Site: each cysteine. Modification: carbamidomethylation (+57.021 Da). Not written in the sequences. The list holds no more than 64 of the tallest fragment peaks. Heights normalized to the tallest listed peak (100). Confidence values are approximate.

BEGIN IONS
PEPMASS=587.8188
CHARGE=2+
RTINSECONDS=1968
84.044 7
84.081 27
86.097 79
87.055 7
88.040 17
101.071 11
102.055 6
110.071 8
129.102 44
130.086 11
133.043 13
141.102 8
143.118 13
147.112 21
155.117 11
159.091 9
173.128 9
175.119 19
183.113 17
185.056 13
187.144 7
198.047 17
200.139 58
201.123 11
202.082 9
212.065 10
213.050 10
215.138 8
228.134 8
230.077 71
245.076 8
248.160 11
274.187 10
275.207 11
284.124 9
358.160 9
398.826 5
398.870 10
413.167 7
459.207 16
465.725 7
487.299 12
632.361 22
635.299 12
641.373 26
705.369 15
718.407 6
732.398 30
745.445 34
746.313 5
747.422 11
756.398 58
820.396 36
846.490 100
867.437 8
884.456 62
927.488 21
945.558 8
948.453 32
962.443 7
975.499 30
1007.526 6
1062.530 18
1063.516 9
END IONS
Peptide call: DNVTLDEIKK, almost certain
Mods: none
Formula: C50H87N13O19
Monoisotopic mass: 1173.6241 Da
Precursor error: -0.9 ppm
Share of listed intensity explained: 43%
Backbone bonds with an ion: 6 of 9
Residues whose order the peaks leave open: D1-N2, D6-I8
Assignments: y7 = 846.49; L/I immonium = 86.10; b2 = 230.08; y1-18 = 129.10; y6 = 745.45; K-17 immonium = 84.08; y5 = 632.36; y1 = 147.11; a1 = 88.04; internal TLDE = 459.21; y1-17 = 130.09; y2 = 275.21; b2-18 = 212.07; b2-17 = 213.05; internal LDE = 358.16; a2 = 202.08; y8 = 945.56; b4-17 = 413.17; N immonium = 87.06; E-18 immonium = 84.04; E immonium = 102.06
Probable second peptide in the scan: NLQDAM(ox)NVVR, 2+, precursor 588.29. Ions: y1 = 175.12; b2 = 228.13; y2 = 274.19; y4 = 487.30; y6 = 705.37; y7 = 820.40; y8 = 948.45

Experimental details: The material is from Schistosoma mansoni. Dissected worm fragments were sonicated, denatured with RapiGest, reduced, alkylated and trypsin-digested; 700 ng of peptides per run were separated over a 90 min gradient on a Q Exactive HF in positive mode with Top16 DDA. Experimental condition: material: esophageal fragment of adult worm; time: adult, 45 days after mouse infection. The peptides come from proteins digested with trypsin. Mass spectrometer used: Q Exactive HF.